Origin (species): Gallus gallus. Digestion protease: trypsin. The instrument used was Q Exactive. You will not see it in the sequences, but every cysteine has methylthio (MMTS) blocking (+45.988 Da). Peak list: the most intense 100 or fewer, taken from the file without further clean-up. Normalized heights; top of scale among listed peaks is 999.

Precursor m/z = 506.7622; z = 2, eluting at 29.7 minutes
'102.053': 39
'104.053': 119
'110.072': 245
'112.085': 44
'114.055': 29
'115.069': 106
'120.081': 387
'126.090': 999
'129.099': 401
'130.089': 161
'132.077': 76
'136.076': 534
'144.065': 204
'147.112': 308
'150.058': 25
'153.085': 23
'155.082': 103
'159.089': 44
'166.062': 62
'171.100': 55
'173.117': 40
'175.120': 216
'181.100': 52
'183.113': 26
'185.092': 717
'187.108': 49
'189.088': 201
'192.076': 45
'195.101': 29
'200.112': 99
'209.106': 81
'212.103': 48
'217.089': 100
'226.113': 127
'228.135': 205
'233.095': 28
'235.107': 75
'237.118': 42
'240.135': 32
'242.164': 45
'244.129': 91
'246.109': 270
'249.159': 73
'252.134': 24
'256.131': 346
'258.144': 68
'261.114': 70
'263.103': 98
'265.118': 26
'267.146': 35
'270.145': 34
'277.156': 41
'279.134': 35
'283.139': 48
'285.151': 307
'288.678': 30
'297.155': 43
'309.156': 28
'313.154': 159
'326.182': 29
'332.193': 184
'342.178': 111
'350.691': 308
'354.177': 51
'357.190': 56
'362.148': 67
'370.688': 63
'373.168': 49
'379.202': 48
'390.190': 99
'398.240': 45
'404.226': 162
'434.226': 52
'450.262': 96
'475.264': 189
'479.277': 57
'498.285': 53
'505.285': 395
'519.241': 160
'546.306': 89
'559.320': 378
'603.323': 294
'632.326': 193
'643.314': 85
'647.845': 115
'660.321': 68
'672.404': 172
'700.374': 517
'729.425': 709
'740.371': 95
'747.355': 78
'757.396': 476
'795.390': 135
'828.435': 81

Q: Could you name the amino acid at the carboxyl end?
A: R, arginine.

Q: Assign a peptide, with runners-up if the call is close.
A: (ac)-AAAGPGAAGTAR
Estimated probability: 0.99

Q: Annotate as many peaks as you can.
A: 114.055 is b1 | 175.120 is y1 | 185.092 is b2 | 212.103 is internal GPG | 228.135 is a3 | 256.131 is b3 | 283.139 is internal AGPG | 297.155 is internal AAGP | 313.154 is b4 | 342.178 is y8-NH3²⁺ | 350.691 is y8²⁺ | 354.177 is internal PGAAG | 370.688 is y9-NH3²⁺ | 379.202 is y9²⁺ | 404.226 is y4 | 475.264 is y5 | 546.306 is y6 | 603.323 is y7 | 700.374 is y8 | 740.371 is y9-NH3 | 757.396 is y9 | 828.435 is y10

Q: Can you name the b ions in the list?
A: b1, b2, b3 and b4.